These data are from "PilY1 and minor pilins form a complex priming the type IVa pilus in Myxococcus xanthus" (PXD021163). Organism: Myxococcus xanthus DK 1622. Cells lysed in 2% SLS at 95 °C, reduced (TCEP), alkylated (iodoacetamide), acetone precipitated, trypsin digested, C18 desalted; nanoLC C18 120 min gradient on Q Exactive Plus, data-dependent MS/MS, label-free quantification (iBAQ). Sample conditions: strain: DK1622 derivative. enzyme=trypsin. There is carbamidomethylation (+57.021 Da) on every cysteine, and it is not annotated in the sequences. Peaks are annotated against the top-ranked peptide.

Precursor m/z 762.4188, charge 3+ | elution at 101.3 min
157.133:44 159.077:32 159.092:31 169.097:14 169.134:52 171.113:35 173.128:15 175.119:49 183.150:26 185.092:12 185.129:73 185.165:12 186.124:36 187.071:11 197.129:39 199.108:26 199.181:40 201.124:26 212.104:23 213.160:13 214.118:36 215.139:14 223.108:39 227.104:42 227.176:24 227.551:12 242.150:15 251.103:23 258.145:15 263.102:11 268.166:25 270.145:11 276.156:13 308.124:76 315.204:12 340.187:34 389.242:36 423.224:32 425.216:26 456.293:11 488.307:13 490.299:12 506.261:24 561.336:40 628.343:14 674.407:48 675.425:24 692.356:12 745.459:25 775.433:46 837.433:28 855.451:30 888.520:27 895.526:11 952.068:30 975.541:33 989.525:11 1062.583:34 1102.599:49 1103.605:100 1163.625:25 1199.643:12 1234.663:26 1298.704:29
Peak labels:
157.133	a2
159.092	Imm-W
185.129	b2
258.145	y2-H2O
268.166	int(PVA)
276.156	y2
340.187	int(PEL)
389.242	y3
488.307	y4
775.433	y6
837.433	b8-H2O
855.451	b8
888.520	y7
975.541	y8
1062.583	y9
1163.625	y10
1234.663	y11
Rank 1: LAEPELTTPVATSSLTWVLEK
How sure: 0.90
Not ruled out: none close
Mass error: +6.3 ppm
Bonds covered: 11 of 20
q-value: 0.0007
Observed mass: 2284.235 Da
Order not shown by the fragments: L1-A2, E3-T8, P9-V10, T16-W17, E20-K21
Probably mixed in: NPNVIFADCDFDEALATTLR/3 at m/z 761.36, with y1 175.119, b2 212.104, b4 425.216, y4 490.299, y5 561.336, y7 745.459, y9 989.525